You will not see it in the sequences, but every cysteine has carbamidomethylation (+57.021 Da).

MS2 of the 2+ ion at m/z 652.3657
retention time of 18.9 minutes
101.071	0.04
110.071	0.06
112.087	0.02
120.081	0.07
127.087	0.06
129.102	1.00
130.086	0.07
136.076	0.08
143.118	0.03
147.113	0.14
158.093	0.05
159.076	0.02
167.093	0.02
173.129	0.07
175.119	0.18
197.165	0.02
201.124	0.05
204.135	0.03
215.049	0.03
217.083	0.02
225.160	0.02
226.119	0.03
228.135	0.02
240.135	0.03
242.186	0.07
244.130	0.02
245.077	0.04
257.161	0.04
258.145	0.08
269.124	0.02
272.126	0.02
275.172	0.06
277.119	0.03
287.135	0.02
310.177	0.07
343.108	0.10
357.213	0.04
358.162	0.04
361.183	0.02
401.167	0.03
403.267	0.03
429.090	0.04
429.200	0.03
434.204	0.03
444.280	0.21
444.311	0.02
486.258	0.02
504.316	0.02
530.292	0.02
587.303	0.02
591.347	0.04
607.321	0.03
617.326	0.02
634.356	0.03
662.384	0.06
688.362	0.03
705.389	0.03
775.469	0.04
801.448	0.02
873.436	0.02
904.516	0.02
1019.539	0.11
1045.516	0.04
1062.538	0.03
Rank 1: (+43.01)-LKDELASTKQK
Assignment confidence: 99%
Mods: carbamylation on the N-terminus
Calculated monoisotopic mass: 1302.7143 Da
Intensity explained: 51%
Backbone bonds with an ion: 9 of 10
Protein: B-cell receptor-associated protein 31 (BCAP31, P51572)
Location: 191-201
Protein's organism: Homo sapiens
Observed mass: 1302.717 Da
Order not fixed by the main ion series: L1-K2
Marked peaks: y1 at 147.11 | y2 at 275.17 | y3 at 403.27 | y4 at 504.32 | y5 at 591.35 | y6 at 662.38 | y7 at 775.47 | y8 at 904.52 | y9 at 1019.54 | y1-NH3 at 130.09 | y2-H2O at 257.16 | y2-NH3 at 258.15 | a1 at 129.10 | int. AS at 159.08 | int. DE-CO at 217.08 | int. KD at 244.13 | int. DE at 245.08 | int. DEL at 358.16 | int. DELA at 429.20 | int. KDEL at 486.26 | immonium Q at 101.07

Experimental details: Origin (species): Homo sapiens. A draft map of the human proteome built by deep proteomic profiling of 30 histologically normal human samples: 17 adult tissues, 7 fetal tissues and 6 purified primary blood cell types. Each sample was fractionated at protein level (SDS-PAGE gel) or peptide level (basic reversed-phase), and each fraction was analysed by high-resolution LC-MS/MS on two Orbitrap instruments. The sample: clinical group: histologically normal; time: adult; material: monocytes; extract: SDS-PAGE gel protein fractionation; method: gel fractionation, LTQ Orbitrap Velos; fraction: 12. Digestion of the proteins employed trypsin. The fragments were produced by HCD.